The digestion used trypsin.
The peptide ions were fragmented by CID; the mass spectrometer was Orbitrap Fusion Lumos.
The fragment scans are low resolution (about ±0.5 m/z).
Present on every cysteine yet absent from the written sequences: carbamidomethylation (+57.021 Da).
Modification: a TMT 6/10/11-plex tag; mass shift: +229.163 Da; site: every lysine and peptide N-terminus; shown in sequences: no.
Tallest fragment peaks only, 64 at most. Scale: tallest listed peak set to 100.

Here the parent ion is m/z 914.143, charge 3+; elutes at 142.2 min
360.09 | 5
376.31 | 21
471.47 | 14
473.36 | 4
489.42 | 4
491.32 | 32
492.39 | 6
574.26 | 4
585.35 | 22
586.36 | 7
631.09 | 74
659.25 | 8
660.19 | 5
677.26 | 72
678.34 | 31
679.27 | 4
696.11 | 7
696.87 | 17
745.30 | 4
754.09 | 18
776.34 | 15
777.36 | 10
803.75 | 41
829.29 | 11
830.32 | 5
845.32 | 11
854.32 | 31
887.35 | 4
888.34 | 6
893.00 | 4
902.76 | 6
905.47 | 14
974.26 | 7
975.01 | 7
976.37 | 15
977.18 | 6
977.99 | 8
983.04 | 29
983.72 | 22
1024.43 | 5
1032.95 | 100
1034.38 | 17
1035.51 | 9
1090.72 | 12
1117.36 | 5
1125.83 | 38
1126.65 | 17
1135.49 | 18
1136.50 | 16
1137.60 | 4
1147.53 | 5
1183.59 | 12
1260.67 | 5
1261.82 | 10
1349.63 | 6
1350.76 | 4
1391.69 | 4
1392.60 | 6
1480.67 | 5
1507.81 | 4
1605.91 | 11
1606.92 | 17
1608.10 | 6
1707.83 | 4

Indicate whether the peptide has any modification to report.
Negative.

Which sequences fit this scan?
  AAVNPFFGNLMDVTEEVWDK (very high, 99%)

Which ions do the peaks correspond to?
y1 (376.31), y2 (491.32), y3 (677.26), y4 (776.34), y5 (905.47), y6 (1034.38), y7 (1135.49), y9 (1349.63), y10 (1480.67), y12 (1707.83), b3 (471.47), b4 (585.35), b6 (829.29), b7 (976.37), b9 (1147.53), b10 (1260.67), b10²⁺ (631.09), b11 (1391.69), b12²⁺ (754.09), b13 (1605.91), b13²⁺ (803.75), b16²⁺ (983.04), b17²⁺ (1032.95), b18²⁺ (1125.83), y2-H2O (473.36), y3-H2O (659.25), y5-H2O (887.35), y5-NH3 (888.34), y12²⁺ or b14²⁺ (854.32), y2 13C (492.39), b4 13C (586.36), y3 13C (678.34), y4 13C (777.36), b6 13C (830.32), b7 13C (977.18), y6 13C (1035.51), y9 13C (1350.76)

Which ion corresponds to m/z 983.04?
Identity of m/z 983.04: b16²⁺ - the first 16 residues (AAVNPFFGNLMDVTEE), charge 2+.

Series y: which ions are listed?
y1, y2, y3, y4, y5, y6, y7, y9, y10 and y12.

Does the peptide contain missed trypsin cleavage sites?
No.

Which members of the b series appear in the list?
b3, b4, b6, b7, b9, b10, b11, b12, b13, b16, b17 and b18.